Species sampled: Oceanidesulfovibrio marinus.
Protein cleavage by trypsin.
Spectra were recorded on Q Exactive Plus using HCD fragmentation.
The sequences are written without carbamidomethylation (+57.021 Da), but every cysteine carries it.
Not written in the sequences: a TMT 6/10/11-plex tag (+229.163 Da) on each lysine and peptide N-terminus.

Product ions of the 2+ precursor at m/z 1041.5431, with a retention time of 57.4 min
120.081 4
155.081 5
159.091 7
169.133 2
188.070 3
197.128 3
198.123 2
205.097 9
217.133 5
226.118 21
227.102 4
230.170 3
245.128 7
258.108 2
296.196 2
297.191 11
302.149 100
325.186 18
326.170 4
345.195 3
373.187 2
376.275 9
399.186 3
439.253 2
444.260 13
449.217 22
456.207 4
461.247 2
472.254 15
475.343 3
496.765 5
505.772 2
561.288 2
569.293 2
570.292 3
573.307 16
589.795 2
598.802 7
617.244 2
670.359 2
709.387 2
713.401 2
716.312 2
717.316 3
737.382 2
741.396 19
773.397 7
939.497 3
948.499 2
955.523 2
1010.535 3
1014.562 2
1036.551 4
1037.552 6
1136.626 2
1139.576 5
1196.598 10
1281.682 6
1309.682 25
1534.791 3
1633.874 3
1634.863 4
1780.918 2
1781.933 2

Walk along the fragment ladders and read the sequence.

Precursor at m/z 1041.5431 and 2+, hence neutral mass 2081.072 Da.

Beginning at water plus a proton (19.018), read the y ions from the C-terminus:
y1 205.097: +186.079 = W
y2 302.149: +97.052 = P
y3 449.217: +147.068 = F
y? 773.397: +324.180 = a gap that this step does not resolve
Last y ion to MH+: 1308.68 = a gap that this step does not resolve

b series, read from the N-terminus, beginning at a proton (1.007):
b1 345.195: +344.188 = D with the terminal +229.16
b2 444.260: +99.065 = V
b3 573.307: +129.047 = E
b4 670.359: +97.052 = P
b5 741.396: +71.037 = A
b7 939.497: +198.101 = a gap, perhaps P + T
b8 1010.535: +71.038 = A
b9 1139.576: +129.041 = E
b10 1196.598: +57.022 = G
b11 1309.682: +113.084 = L/I
b? 1534.791: +225.109 = a gap, perhaps P + Q
b? 1633.874: +99.083 = V
Interval from the last b ion to the full peptide (MH+ less H2O): 430.19 = a gap that this step does not resolve

From these steps alone: DVEPA[198.101 Da]AEGL[225.109 Da]VFPW. I and L are not distinguished.

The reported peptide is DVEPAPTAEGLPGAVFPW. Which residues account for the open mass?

PT accounts for the 198.101 gap (calc. 198.100).
PGA accounts for the 225.109 gap (calc. 225.111).
The whole peptide comes to 2081.067 Da, against 2081.072 measured.

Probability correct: 99%
Fragment assignments: 302.149 is y2+; 1309.682 is b11+; 449.217 is y3+; 226.118 is int(PGA); 741.396 is b5+; 325.186 is int(GLPG); 573.307 is b3+; 472.254 is int(PGAVF); 444.260 is b2+; 1196.598 is b10+; 205.097 is y1+; 159.091 is W immonium; 245.128 is int(FP); 773.397 is y7+; 1281.682 is a11+; 1139.576 is b9+; 217.133 is int(FP-CO); 155.081 is int(PG); 120.081 is F immonium; 227.102 is int(EP); 326.170 is int(VEP); 456.207 is int(PTAEG); 1634.863 is b15+ M+1; 939.497 is b7+; 230.170 is cleaved tag; 1534.791 is b14+; 1633.874 is b15+; 399.186 is int(PTAE); 345.195 is b1+; 1010.535 is b8+; 1781.933 is b16+ M+1; 258.108 is int(AEG); 1780.918 is b16+; 670.359 is b4+; 569.293 is int(PTAEGL); 713.401 is a5+